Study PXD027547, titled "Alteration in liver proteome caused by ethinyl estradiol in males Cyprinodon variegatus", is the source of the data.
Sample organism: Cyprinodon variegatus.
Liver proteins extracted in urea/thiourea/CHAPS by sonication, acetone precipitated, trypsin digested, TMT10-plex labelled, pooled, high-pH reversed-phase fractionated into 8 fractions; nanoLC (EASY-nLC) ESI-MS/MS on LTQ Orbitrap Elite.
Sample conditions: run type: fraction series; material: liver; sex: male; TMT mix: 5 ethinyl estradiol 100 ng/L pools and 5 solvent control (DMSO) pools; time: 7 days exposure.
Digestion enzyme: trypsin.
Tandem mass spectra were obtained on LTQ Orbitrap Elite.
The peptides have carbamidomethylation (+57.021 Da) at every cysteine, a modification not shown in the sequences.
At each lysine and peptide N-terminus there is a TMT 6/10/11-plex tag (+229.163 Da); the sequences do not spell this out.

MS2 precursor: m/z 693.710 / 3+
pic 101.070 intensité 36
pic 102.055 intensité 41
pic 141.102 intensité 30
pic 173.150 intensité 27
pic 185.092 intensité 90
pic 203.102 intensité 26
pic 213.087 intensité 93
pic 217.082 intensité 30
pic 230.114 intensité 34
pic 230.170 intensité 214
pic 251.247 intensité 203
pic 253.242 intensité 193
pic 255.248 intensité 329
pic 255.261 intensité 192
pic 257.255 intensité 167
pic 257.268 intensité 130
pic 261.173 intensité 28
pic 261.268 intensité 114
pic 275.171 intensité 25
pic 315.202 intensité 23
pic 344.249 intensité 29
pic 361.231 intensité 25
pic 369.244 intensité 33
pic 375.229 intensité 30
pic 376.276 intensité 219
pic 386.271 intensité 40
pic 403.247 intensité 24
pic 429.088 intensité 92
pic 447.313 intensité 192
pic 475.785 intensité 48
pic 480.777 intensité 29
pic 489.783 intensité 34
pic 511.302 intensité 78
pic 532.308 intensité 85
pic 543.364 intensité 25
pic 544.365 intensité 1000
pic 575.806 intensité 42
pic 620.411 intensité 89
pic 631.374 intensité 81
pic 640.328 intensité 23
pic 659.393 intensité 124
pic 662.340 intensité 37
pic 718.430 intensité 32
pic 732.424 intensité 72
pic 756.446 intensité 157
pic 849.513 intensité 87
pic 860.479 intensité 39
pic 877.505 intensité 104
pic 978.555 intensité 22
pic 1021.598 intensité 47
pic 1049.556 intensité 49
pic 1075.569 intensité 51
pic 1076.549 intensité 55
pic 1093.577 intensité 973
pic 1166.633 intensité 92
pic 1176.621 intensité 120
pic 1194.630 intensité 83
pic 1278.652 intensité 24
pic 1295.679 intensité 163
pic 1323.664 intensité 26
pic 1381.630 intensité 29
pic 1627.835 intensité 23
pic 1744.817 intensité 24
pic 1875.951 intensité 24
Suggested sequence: RYVTQTDTEPDPAK
ID confidence: 0.99
Modifications: only the fixed ones; Formula: C85[13C]8H149N21[15N]2O30; Share of listed intensity explained: 68%; Species: Cyprinodon variegatus; Precursor neutral mass: 2078.108 Da
Explained peaks: {"101.07": "imm Q", "102.06": "imm E", "185.09": "internal PD-CO", "213.09": "internal PD", "217.08": "internal TD", "230.11": "internal TQ", "230.17": "intact tag", "275.17": "b2^2", "375.23": "b4^2", "376.28": "y1", "386.27": "b1", "447.31": "y2", "480.78": "b6-H2O^2", "489.78": "b6^2", "532.31": "b2-NH3", "544.37": "y3", "620.41": "a3", "631.37": "b3-NH3", "659.39": "y4", "662.34": "b9^2", "732.42": "b4-NH3", "756.45": "y5", "849.51": "a5", "860.48": "b5-NH3", "877.51": "b5", "978.56": "b6", "1075.57": "b7-H2O", "1076.55": "b7-NH3", "1093.58": "b7", "1166.63": "a8", "1176.62": "b8-H2O", "1194.63": "b8", "1295.68": "a9", "1323.66": "b9"}